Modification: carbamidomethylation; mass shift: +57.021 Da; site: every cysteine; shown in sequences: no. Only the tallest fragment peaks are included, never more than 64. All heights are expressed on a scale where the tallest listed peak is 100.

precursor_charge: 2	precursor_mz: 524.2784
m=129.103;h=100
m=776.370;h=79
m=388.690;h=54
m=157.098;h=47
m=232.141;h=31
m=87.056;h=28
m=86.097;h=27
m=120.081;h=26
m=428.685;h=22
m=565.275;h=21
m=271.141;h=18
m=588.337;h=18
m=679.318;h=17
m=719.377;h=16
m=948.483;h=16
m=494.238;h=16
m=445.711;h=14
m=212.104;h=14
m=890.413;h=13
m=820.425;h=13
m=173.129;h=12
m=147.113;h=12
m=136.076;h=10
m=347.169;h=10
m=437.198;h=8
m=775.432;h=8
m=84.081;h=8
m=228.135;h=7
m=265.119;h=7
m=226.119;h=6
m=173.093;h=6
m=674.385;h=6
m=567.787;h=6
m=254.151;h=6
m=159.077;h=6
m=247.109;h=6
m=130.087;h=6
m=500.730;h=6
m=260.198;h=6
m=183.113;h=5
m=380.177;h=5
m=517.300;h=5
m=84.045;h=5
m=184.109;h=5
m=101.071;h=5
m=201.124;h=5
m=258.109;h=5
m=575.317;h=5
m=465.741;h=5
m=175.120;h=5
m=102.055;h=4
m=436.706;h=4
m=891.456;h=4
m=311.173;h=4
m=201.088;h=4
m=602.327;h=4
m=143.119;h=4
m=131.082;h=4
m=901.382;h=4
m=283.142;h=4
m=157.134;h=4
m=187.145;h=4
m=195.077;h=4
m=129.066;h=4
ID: VGATMAEQIK [firm]
Modifications: none; Calculated mass: 1046.5430 Da; Measured neutral mass: 1046.542 Da; Order taken from the database: E7-Q8
Ion assignments: {"129.103": "a2", "157.098": "b2", "86.097": "immonium L/I", "588.337": "y5", "719.377": "y6", "948.483": "y9", "820.425": "y7", "147.113": "y1", "84.081": "immonium K-NH3", "228.135": "b3", "130.087": "y1-NH3", "260.198": "y2", "517.300": "y4", "84.045": "immonium E-H2O", "101.071": "immonium Q", "465.741": "y9-H2O 2+", "102.055": "immonium E", "891.456": "y8", "311.173": "b4-H2O"}
Another precursor seems to contribute: GVNPNAFDGR, charge 2, m/z 523.75; its peaks: y1 175.120, y2 232.141, b3 271.141, y3 347.169, y4 494.238, y5 565.275, y6 679.318, y7 776.370, y8 890.413

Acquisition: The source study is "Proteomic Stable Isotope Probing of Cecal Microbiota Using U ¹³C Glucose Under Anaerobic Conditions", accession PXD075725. Proteins extracted from anaerobic cultures, FASP trypsin digestion (30 kDa filters), desalted; 1 µg peptides on XSelect CSH C18 nanoLC, 90 min gradient, Orbitrap Fusion DDA, HCD MS2 at 30,000 resolution, 5 m/z isolation window. Conditions of this sample: organism: mouse cecal microbiota; treatment: 100% U-13C glucose labelling; medium: deoxygenated M9 medium with 0.3 g/L sodium thioglycolate; setting: anaerobic incubation. Proteolysis: trypsin. The spectra come from Orbitrap Fusion Lumos, and fragmentation was by HCD.